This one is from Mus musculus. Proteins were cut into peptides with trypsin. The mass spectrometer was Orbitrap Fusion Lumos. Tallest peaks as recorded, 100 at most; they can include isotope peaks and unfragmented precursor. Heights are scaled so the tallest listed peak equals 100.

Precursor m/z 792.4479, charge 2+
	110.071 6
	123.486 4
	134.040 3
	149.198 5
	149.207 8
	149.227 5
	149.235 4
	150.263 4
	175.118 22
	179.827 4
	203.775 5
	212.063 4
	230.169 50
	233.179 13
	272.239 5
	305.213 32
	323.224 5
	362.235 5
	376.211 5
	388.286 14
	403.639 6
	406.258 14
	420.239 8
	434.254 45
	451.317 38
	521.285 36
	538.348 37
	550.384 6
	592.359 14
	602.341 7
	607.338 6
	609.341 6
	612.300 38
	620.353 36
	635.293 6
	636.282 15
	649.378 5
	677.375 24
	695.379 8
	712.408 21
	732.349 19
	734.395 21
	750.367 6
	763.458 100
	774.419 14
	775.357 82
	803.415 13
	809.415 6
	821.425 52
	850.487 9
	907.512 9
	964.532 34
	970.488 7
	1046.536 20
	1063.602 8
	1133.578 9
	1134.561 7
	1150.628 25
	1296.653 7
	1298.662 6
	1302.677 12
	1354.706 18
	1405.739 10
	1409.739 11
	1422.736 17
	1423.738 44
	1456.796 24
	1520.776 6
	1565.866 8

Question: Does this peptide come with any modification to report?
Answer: Yes, it carries a TMTpro tag on the N-terminus and a TMTpro tag on K10.

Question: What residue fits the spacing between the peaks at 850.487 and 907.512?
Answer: The two peaks differ by 57.025; this matches glycine (G), residue mass 57.021.

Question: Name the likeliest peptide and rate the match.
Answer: [+304.2071]-ESVGGSPQSK[+304.2071] [very high, 99%]

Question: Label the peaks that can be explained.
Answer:
y1+ +K[+304.2071]: 451.317
y2+ +S: 538.348
y4+ +PQ: 763.458
y5+ +S: 850.487
y6+ +G: 907.512
y7+ +G: 964.532
y8+ +V: 1063.602
y9+ +S: 1150.628
b1+ +[+304.2071]-E: 434.254
b2+ +S: 521.285
b3+ +V: 620.353
b4+ +G: 677.375
b5+ +G: 734.395
b6+ +S: 821.425
b8+ +PQ: 1046.536
b9+ +S: 1133.578
y3-NH3+: 649.378
b3-H2O+: 602.341
b6-H2O+: 803.415
a1+: 406.258
a3+: 592.359
whole tag: 305.213

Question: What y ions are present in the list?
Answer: y1, y2, y4, y5, y6, y7, y8 and y9.

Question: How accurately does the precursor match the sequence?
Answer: Since the calculated m/z is 792.4479, the error works out to 0.0 ppm.

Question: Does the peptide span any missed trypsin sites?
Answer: Zero.

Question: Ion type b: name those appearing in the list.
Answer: b1, b2, b3, b4, b5, b6, b8 and b9.